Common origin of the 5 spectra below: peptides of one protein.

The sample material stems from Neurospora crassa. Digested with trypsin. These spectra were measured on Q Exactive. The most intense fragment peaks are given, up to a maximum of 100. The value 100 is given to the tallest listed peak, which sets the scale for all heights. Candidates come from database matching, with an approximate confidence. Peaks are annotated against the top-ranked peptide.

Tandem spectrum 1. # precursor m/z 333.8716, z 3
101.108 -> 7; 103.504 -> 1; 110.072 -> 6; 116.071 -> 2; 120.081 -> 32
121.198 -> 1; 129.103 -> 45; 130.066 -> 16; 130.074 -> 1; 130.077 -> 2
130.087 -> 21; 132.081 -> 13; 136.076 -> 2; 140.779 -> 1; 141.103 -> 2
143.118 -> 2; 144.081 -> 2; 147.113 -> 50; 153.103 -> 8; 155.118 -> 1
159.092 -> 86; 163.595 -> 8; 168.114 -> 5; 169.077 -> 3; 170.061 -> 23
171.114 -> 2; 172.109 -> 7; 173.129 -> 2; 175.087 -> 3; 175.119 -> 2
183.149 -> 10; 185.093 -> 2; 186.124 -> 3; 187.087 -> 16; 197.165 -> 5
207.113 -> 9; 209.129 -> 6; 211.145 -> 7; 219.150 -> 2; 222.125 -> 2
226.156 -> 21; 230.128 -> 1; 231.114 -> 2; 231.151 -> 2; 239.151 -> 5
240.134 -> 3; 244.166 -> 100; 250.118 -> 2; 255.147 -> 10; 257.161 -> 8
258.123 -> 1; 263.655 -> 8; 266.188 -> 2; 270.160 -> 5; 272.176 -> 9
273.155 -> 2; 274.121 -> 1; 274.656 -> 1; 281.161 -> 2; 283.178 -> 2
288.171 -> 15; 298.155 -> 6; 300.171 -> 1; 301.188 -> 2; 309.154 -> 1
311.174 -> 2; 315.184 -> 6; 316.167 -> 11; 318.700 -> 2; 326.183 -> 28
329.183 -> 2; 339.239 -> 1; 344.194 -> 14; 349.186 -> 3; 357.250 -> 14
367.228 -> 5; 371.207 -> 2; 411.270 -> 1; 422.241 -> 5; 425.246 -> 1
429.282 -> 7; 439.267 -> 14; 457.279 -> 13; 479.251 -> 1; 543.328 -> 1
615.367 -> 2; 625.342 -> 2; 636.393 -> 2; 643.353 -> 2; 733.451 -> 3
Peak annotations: 101.108 a1+; 120.081 b3-H2O++; 129.103 y1-H2O+; 130.087 y1-NH3+; 147.113 y1+; 159.092 immonium W; 163.595 b4-H2O++; 168.114 b2-H2O+; 183.149 IP-CO internal; 186.124 b2+; 211.145 IP internal; 226.156 y2-H2O+; 239.151 b3-H2O+; 240.134 b3-NH3+; 244.166 y2+; 257.161 b3+; 263.655 y4-NH3++; 272.176 LW-CO internal; 300.171 LW internal; 326.183 b4-H2O+; 329.183 GASL internal; 339.239 y3-H2O+; 344.194 b4+; 357.250 y3+; 429.282 a5+; 439.267 b5-H2O+; 457.279 b5+; 543.328 y4+; 625.342 b6-H2O+; 643.353 b6+
First choice: KGASLWIPK - 99%

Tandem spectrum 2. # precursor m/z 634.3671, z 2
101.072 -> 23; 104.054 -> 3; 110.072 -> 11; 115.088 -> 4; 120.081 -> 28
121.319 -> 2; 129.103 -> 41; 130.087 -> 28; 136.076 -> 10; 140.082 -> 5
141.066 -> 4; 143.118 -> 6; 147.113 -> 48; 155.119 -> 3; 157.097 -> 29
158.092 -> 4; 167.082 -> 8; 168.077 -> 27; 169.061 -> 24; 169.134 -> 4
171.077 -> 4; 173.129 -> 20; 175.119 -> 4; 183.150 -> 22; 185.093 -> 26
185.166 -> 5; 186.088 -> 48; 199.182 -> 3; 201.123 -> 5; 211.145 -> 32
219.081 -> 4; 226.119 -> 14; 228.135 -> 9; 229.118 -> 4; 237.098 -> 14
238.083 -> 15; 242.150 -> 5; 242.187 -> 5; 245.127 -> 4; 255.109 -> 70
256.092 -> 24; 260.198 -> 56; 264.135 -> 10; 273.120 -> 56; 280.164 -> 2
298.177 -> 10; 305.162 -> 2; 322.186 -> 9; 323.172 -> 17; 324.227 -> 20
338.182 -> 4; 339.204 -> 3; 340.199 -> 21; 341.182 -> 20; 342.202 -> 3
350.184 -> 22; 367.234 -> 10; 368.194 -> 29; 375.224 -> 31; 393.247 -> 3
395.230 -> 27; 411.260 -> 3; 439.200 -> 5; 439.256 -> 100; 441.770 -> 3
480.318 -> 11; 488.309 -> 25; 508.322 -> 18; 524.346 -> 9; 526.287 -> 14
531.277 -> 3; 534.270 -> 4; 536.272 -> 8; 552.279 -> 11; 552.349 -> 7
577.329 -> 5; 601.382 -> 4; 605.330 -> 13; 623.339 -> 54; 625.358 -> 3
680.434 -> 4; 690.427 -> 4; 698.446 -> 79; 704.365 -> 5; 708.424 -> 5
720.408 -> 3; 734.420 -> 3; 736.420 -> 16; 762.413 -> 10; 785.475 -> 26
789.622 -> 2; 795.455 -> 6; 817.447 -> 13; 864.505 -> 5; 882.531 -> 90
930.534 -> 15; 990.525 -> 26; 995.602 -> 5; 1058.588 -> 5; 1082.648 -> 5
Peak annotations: 101.072 a1+; 129.103 y1-H2O+; 130.087 y1-NH3+; 147.113 y1+; 157.097 PS-CO internal; 158.092 a2+; 167.082 PS-H2O internal; 168.077 b2-H2O+; 169.061 b2-NH3+; 173.129 SL-CO internal; 183.150 LP-CO internal; 185.093 PS internal; 186.088 b2+; 201.123 SL internal; 211.145 LP internal; 229.118 LD internal; 242.187 y2-H2O+; 245.127 a3+; 255.109 b3-H2O+; 256.092 b3-NH3+; 260.198 y2+; 273.120 b3+; 280.164 SLP-H2O internal; 298.177 SLP internal; 324.227 PLL internal; 342.202 LLD internal; 368.194 b4-H2O+; 375.224 y3+; 393.247 y7++; 395.230 LPSP internal; 411.260 SPLL internal; 439.256 PLLD internal; 441.770 y8++; 488.309 y4+; 552.279 b6-H2O+; 623.339 PSPLLD internal; 625.358 parent-H2O++; 680.434 y6-H2O+; 698.446 y6+; 762.413 b8-H2O+; 785.475 y7+; 882.531 y8+; 990.525 b10-H2O+; 1082.648 y10+
First choice: QGSLPSPLLDIK - 99%

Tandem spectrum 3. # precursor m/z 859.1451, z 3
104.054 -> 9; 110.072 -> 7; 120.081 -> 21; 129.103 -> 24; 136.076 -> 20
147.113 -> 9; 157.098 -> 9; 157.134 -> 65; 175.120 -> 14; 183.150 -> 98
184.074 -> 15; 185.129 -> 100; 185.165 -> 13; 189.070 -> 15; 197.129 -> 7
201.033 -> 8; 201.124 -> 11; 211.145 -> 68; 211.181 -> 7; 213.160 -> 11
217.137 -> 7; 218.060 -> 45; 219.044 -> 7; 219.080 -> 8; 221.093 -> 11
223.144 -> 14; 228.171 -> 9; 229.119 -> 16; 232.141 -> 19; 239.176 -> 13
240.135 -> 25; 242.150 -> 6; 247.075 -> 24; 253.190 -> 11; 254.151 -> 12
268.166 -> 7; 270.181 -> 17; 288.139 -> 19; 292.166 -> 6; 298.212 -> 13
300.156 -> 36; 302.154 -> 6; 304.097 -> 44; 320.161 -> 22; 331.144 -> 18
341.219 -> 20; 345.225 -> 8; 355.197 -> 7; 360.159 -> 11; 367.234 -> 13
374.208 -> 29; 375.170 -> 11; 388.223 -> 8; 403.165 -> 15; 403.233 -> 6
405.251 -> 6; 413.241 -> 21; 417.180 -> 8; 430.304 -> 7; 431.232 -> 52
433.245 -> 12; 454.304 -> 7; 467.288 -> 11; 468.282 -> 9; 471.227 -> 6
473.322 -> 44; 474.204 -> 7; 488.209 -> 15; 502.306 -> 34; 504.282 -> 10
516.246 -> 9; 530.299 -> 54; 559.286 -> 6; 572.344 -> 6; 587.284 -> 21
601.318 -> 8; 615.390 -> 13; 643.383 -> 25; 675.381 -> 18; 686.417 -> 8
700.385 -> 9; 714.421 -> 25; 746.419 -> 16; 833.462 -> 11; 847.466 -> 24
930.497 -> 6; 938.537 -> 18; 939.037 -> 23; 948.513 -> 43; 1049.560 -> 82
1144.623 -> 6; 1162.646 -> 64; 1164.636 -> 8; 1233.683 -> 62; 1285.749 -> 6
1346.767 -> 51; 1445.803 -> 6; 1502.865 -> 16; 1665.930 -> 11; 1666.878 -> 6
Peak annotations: 104.054 immonium M; 136.076 immonium Y; 157.134 a2+; 175.120 y1+; 185.129 b2+; 232.141 y2+; 254.151 GVP internal; 270.181 GVL internal; 288.139 MGV internal; 298.212 b3+; 300.156 ALD internal; 304.097 DMG internal; 320.161 YGV internal; 341.219 GVLA internal; 345.225 y3+; 360.159 LDM internal; 367.234 GVPI internal; 374.208 PIY internal; 403.165 DMGV internal; 413.241 b4+; 417.180 LDMG internal; 431.232 PIYG internal; 433.245 IYGV internal; 473.322 y4+; 530.299 PIYGV internal; 643.383 PIYGVL internal; 675.381 y6+; 714.421 y14-H2O++; 746.419 y7+; 833.462 y16++; 847.466 y8+; 930.497 y9-H2O+; 938.537 y18++; 939.037 y18++ isotope; 948.513 y9+; 1049.560 y10+; 1162.646 y11+; 1233.683 y12+; 1346.767 y13+; 1502.865 y15+; 1665.930 y16+
First choice: LALDMGVPIYGVLALTTTASDKIGR - 99%

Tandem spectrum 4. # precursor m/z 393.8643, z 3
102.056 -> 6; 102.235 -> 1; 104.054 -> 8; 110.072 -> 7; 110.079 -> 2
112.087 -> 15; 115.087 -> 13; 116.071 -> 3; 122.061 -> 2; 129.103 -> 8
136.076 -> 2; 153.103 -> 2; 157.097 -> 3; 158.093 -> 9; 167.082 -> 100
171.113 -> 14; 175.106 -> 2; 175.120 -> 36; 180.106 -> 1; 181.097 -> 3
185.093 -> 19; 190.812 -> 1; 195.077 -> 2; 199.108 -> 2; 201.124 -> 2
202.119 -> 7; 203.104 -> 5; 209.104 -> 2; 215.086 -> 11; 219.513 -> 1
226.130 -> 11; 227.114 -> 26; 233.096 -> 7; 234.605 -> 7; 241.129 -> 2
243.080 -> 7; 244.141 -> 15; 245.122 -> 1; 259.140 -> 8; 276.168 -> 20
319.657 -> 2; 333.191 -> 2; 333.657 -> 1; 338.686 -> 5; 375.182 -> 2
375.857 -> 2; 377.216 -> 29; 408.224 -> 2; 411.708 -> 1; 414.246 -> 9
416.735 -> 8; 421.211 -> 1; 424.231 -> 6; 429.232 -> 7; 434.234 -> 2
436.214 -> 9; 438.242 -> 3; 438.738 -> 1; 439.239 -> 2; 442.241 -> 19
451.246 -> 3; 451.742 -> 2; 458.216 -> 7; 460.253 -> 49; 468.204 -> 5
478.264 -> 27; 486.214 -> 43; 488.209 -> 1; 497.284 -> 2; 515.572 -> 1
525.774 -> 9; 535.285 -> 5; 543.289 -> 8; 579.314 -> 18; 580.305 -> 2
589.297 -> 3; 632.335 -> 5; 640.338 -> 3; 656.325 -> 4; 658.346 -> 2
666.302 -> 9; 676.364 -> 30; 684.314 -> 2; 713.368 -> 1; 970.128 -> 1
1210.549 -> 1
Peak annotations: 102.056 a1+; 104.054 immonium M; 112.087 immonium R-NH3; 158.093 y1-NH3+; 171.113 PT-CO internal; 175.120 y1+; 180.106 y3-H2O++; 181.097 PT-H2O internal; 185.093 TT-H2O internal; 199.108 PT internal; 203.104 TT internal; 226.130 SR-H2O internal; 233.096 a2+; 243.080 b2-H2O+; 244.141 SR internal; 259.140 y2-NH3+; 276.168 y2+; 338.686 y6++; 375.182 MSR internal; 377.216 y3+; 408.224 y7-NH3++; 416.735 y7++; 442.241 SRPT internal; 451.246 y8-H2O++; 451.742 y8-NH3++; 460.253 y8++; 478.264 y4+; 486.214 b4-H2O+; 525.774 y9++; 579.314 y5+; 676.364 y6+; 684.314 b6-H2O+
First choice: EMSRPTTTTR - 99%

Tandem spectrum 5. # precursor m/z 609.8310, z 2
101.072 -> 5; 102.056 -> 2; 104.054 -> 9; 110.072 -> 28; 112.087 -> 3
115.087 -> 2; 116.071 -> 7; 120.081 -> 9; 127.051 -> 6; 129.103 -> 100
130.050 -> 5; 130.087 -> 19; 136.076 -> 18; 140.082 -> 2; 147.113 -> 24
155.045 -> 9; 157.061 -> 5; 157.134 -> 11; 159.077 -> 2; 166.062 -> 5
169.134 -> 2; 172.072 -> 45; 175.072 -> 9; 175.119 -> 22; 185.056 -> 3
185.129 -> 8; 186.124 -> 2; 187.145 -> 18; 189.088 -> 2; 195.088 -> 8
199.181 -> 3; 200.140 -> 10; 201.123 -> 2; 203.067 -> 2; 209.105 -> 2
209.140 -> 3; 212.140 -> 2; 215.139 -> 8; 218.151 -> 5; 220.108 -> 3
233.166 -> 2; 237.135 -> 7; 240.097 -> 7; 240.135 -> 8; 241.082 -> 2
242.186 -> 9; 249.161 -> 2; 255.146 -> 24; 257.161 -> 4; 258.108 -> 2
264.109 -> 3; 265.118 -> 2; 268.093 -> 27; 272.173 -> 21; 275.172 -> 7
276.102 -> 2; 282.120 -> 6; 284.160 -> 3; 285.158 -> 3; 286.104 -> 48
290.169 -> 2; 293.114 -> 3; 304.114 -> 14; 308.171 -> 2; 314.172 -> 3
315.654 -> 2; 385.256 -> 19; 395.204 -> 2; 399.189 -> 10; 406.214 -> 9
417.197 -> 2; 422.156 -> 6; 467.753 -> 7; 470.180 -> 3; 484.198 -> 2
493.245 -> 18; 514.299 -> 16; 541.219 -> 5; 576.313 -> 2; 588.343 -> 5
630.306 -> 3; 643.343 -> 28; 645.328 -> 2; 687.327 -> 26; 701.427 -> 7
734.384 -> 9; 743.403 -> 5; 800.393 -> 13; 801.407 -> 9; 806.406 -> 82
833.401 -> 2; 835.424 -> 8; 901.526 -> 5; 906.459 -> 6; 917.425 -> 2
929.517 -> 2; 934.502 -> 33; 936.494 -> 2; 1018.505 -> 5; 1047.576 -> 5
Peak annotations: 102.056 immonium E; 112.087 immonium R-NH3; 136.076 immonium Y; 155.045 b2-NH3+; 172.072 b2+; 175.119 y1+; 255.146 y2-NH3+; 257.161 a3+; 272.173 y2+; 285.158 b3+; 385.256 y3+; 422.156 YEE internal; 467.753 y7++; 514.299 y4+; 576.313 b5+; 643.343 y5+; 806.406 y6+; 934.502 y7+; 1047.576 y8+
First choice: GNIKYEEIPR - 99%

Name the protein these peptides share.
Fatty acid synthase subunit alpha (cel-1, V5IMT9).